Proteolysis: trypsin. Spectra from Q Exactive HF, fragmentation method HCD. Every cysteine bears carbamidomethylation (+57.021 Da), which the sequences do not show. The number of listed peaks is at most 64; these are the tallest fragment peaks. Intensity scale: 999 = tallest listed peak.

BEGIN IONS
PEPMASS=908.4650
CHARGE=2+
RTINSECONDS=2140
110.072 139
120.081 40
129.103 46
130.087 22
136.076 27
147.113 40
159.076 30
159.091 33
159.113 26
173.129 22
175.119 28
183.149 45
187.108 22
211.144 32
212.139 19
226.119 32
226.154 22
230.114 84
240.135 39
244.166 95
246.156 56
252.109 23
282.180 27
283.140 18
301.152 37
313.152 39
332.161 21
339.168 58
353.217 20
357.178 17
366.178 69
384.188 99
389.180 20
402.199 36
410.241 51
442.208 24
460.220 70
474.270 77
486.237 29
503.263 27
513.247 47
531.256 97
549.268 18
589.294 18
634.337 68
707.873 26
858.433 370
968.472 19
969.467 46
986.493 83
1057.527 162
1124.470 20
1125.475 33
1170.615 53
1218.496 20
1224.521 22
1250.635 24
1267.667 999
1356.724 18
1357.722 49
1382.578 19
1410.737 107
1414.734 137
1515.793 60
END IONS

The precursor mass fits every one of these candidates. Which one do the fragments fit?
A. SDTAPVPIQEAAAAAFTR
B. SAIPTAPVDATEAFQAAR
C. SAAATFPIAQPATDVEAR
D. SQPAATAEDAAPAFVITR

C: SAAATFPIAQPATDVEAR. The number of matched b and y ions is 1 for A, 3 for B, 18 for C and 3 for D.

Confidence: near certain
Annotated peaks: 175.119 y1 | 246.156 y2 | 474.270 y4 | 589.294 y5 | 858.433 y8 | 986.493 y9 | 1057.527 y10 | 1170.615 y11 | 1267.667 y12 | 634.337 y12++ | 1414.734 y13 | 707.873 y13++ | 1515.793 y14 | 159.076 b2 | 230.114 b3 | 301.152 b4 | 402.199 b5 | 549.268 b6 | 969.467 y9-NH3 | 1250.635 y12-NH3 | 283.140 b4-H2O | 384.188 b5-H2O | 531.256 b6-H2O | 183.149 internal PI-CO | 211.144 internal PI | 226.119 internal QP | 282.180 internal PIA | 410.241 internal PIAQ | 120.081 imm F